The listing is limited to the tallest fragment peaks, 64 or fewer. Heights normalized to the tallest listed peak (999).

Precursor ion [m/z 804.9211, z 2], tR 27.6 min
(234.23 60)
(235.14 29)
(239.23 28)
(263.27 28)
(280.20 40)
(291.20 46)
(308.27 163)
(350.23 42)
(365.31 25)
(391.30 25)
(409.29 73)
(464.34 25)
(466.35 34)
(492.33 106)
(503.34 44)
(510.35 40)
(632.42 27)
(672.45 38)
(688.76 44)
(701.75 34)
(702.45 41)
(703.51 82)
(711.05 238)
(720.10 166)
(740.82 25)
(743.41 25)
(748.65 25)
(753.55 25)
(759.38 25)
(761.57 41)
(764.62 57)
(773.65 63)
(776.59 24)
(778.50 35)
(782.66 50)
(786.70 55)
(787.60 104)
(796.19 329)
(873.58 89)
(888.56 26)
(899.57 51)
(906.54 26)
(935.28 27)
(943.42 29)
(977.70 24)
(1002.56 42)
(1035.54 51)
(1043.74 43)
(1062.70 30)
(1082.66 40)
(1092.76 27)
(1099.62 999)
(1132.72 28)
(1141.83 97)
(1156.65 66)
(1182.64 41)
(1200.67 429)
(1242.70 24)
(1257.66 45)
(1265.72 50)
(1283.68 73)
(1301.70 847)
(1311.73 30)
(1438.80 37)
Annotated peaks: 280.20: a2+; 308.27: b2+; 391.30: b3-H2O+; 409.29: b3+; 492.33: b4-H2O+; 503.34: y4+; 510.35: b4+; 632.42: y5+; 703.51: y6+; 711.05: y13-H2O++; 720.10: y13++; 796.19: precursor-H2O++; 873.58: y8+; 888.56: b8-H2O+; 906.54: b8+; 977.70: b9+; 1002.56: y9+; 1082.66: y10-NH3+; 1099.62: y10+; 1182.64: y11-H2O+; 1200.67: y11+; 1283.68: y12-H2O+; 1301.70: y12+; 1438.80: y13+
Proposed sequence: (+57.02)-LHTTPEAVAELNTR (70%); else LH(+57.02)TTPEAVAELNTR (15%); else other (15%)
The fragments leave the site open.
Neutral mass: 1607.828 Da

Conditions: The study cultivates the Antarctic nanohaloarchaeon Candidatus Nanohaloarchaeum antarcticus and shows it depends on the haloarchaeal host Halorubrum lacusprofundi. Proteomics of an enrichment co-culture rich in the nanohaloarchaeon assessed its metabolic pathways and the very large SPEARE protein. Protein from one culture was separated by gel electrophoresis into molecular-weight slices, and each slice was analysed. Recorded for this sample: run type: fraction series; organism: Candidatus Nanohaloarchaeum antarcticus with Halorubrum lacusprofundi (enrichment co-culture); material: cells (whole cell protein extract); extract: SDS-PAGE gel slice, in-gel trypsin digest; fraction: gel slice below 52 kDa. Proteolysis: trypsin. Spectra from Orbitrap Fusion Lumos. MS2 resolution: low (0.5 m/z tolerance).